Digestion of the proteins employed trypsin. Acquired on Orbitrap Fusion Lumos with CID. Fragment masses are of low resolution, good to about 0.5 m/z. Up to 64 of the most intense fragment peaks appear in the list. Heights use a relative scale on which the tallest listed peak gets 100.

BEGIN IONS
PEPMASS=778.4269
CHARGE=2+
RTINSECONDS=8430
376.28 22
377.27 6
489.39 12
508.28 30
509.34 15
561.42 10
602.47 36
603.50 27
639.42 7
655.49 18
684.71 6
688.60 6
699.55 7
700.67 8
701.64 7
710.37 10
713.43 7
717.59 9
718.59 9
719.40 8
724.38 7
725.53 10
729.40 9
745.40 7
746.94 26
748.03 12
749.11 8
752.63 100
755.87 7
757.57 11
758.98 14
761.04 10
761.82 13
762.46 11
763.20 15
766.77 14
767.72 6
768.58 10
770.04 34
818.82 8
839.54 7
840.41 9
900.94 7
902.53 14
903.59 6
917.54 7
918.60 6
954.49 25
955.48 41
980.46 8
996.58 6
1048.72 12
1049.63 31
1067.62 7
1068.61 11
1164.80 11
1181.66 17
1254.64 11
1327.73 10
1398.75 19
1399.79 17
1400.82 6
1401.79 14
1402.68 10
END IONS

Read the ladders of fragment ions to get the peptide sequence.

Charge 2+ and m/z 778.4269 put the neutral mass of the precursor at 1554.839 Da.

y series (read from the C-terminus; start 19.018, water plus a proton):
y1 376.28: +357.26 = K(+229.16)
y2 489.39: +113.11 = L/I
y3 602.47: +113.08 = L/I
y4 717.59: +115.12 = D
y6 917.54: +199.95 = a gap that fits A + E, or L/I + S, or T + V (order open)
y7 1048.72: +131.18 = M
Subtract the last y ion from the whole peptide (MH+): 507.13 = a gap that fits D + Y, or F + M, or M + M(+15.99), after taking off the terminal +229.16 (order open)

b ions in order from the N-terminus, measured from a proton (1.007):
b2 508.28: +507.27 = a gap that fits D + Y, or F + M, or M + M(+15.99), after taking off the terminal +229.16 (order open)
b3 639.42: +131.14 = M
b4 710.37: +70.95 = A
b5 839.54: +129.17 = E
b6 954.49: +114.95 = D
b7 1067.62: +113.13 = L/I
From the final b ion to the whole peptide (MH+ minus water): 470.22 = a gap that fits K(+229.16) + L/I (order open)

From these steps alone: (507.27 Da)MAEDLLK(+229.16). I and L are not distinguished.

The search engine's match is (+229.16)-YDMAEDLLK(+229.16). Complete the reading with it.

- (+229.16)-YD: calculated 507.253, observed 507.27
Peptide mass: 1554.837 Da (calculated).

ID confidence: very high
Peak annotations: 376.28 = y1 | 377.27 = y1 M+1 | 489.39 = y2 | 508.28 = b2 | 602.47 = y3 | 639.42 = b3 | 699.55 = y4-H2O | 710.37 = b4 | 717.59 = y4 | 839.54 = b5 | 917.54 = y6 | 954.49 = b6 | 1048.72 = y7 | 1049.63 = b7-H2O | 1067.62 = b7